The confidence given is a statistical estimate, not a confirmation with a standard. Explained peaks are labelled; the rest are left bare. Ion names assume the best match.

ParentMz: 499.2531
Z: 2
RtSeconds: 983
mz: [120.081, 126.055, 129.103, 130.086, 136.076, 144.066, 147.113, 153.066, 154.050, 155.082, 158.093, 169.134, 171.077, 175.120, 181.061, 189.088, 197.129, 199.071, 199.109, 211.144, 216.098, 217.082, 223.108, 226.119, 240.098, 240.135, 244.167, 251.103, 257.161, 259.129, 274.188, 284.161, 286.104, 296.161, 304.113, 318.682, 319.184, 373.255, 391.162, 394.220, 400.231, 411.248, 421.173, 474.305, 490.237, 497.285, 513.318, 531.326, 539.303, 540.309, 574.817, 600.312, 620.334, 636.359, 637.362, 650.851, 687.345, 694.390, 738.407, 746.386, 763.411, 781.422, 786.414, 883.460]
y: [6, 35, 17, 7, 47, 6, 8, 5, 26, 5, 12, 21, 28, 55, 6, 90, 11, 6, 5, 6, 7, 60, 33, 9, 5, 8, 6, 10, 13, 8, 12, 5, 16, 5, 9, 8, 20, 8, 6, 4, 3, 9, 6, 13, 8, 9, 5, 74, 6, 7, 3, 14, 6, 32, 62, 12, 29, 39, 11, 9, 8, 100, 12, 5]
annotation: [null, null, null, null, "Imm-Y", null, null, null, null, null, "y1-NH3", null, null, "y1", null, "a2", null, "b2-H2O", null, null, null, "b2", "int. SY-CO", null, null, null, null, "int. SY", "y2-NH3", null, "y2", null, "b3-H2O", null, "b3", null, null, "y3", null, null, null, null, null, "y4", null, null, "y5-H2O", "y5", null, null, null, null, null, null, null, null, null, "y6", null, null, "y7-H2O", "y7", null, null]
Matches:
1. SESYGTVVR | very high
Mods: none
Chemical formula: C42H68N12O16
Precursor error: +4.0 ppm
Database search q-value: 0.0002
Protein match: Zinc finger protein 7 (ZNF7, P17097)
Residues: 102-110
Species: Homo sapiens
Measured neutral mass: 996.492 Da

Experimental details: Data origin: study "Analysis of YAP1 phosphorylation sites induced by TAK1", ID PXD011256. Sample source (organism): Homo sapiens. Recorded for this sample: strain: HEK293T; material: cells; genotype: Flag-YAP with HA-TAK1 overexpression; extract: anti-Flag immunoprecipitate (YAP). Protease for the digest: trypsin. The fragmentation method was HCD, and the measurements were made on LTQ Orbitrap Elite.